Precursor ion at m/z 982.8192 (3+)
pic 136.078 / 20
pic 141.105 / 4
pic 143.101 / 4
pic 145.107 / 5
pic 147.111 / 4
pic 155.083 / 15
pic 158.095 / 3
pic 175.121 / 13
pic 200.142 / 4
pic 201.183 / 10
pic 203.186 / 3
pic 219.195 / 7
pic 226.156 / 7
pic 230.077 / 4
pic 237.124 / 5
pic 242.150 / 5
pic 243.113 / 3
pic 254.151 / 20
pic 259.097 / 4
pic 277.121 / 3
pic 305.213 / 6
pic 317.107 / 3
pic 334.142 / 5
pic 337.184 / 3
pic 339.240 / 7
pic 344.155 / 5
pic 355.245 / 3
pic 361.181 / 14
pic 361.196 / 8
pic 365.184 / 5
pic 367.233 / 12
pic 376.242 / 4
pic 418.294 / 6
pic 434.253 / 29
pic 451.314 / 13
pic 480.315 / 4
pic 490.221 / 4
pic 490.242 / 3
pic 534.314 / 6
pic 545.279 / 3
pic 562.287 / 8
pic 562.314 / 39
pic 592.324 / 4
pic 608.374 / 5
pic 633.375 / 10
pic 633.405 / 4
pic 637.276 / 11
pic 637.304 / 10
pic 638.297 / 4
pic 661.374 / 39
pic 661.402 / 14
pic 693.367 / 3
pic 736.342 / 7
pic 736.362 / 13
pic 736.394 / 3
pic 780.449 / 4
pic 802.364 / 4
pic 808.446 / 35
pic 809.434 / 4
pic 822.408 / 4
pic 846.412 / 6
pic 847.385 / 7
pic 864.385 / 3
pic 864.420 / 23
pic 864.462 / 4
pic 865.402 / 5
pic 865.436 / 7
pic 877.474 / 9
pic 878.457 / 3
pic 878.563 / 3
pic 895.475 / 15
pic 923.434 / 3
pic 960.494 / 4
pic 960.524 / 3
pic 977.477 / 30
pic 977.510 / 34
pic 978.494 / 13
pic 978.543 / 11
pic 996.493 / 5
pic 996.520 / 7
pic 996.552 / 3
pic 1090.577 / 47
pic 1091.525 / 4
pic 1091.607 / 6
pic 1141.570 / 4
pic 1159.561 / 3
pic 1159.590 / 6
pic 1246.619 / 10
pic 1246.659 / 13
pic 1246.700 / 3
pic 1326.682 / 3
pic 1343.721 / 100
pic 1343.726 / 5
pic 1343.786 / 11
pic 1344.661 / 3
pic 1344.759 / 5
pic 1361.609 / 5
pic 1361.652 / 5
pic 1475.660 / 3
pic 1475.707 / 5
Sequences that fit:
1. [iTRAQ8plex]-EQVFSTYSDNQPGVLIQVFEGER (0.99)
Elemental formula: C124[13C]7H200N33[15N]O43
Precursor error: -12.1 ppm
Intensity explained: 52%
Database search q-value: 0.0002
Order not fixed by the main ion series: G13-V14, G21-E22
Assignments: 1090.58 (y(9)); 562.31 (b(2)); 661.37 (b(3)); 808.45 (b(4)); 977.51 (y(8)); 434.25 (b(1)); 864.42 (y(7)); 136.08 (Y immonium); 895.48 (b(5)); 361.18 (y(3)); 175.12 (y(1)); 1246.66 (y(11)); 736.36 (y(6)); 367.23 (internal-PGVL); 637.30 (y(5)); 633.38 (a(3)); 1246.62 (b(8)); 877.47 (b(5)-H2O); 996.52 (b(6)); 847.39 (y(7)-NH3); 846.41 (y(7)-H2O); 534.31 (a(2)); 1159.59 (b(7)); 305.21 (tag ion); 608.37 (internal-PGVLIQ); 1343.73 (y(12)); 242.15 (internal-IQ); 1475.71 (b(10)); 1361.65 (b(9)); 344.16 (y(3)-NH3); 490.22 (y(4)); 780.45 (a(4)); 480.32 (internal-PGVLI); 1141.57 (b(7)-H2O); 960.49 (y(8)-NH3); 230.08 (internal-DN); 317.11 (internal-SDN); 158.10 (y(1)-NH3); 736.39 (y(13)++); 878.46 (b(5)-NH3); 1326.68 (y(12)-NH3); 545.28 (b(2)-NH3)

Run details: The sample comes from Arachis hypogaea. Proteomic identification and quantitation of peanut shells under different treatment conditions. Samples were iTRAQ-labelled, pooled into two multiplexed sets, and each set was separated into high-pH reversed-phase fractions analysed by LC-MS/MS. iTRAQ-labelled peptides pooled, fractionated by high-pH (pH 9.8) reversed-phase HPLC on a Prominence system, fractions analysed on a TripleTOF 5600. Recorded for this sample: run type: fraction series; material: shell; extract: high-pH reversed-phase peptide fraction; itraq channels: mixed treatment conditions. The proteins underwent trypsin digestion. The instrument was TripleTOF 5600.